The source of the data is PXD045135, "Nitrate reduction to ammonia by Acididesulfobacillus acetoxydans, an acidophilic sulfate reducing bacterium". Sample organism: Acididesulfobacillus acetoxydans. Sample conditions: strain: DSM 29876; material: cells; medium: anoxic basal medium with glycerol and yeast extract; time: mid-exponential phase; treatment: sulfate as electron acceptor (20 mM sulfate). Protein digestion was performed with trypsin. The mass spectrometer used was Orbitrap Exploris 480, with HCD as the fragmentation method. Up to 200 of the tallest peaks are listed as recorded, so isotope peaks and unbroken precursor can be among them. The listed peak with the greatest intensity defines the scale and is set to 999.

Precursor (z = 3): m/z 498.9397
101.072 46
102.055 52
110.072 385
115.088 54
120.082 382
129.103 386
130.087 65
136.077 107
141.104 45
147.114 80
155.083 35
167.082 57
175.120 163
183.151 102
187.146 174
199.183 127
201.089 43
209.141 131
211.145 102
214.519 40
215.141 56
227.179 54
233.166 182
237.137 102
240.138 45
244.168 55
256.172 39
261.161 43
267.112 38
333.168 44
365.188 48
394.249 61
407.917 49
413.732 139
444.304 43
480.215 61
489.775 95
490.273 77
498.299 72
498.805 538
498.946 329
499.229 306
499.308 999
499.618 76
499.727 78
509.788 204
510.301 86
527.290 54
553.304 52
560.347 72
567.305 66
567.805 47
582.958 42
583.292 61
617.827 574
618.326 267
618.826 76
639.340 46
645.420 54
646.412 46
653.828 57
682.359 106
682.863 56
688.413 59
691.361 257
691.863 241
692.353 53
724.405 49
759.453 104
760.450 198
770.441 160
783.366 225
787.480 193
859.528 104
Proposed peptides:
1. IFTDSTTVADRLR 0.99
Elemental formula: C64H107N19O22
Theoretical neutral mass: 1493.7838 Da
Precursor error: +9.0 ppm
Cleavages seen: 6 of 12
Source protein: Glycosyl transferase, family 1 (DEACI_0195, A0A8S0W677)
Precursor neutral mass: 1493.797 Da
Stretches of unproven order: S5-D10, R11-L12
Ions assigned:
- y(11)(2+), 617.827
- F immonium, 120.082
- y(11)(2+) 13C, 618.326
- y(12)(2+), 691.361
- y(12)(2+) 13C, 691.863
- y(9)(2+), 509.788
- a(2), 233.166
- y(1), 175.120
- y(12)-H2O(2+), 682.359
- y(11)(2+) 13C2, 618.826
- y(10)(2+), 567.305
- y(12)-H2O(2+) 13C, 682.863
- y(10)(2+) 13C, 567.805
- y(3), 444.304
- b(2), 261.161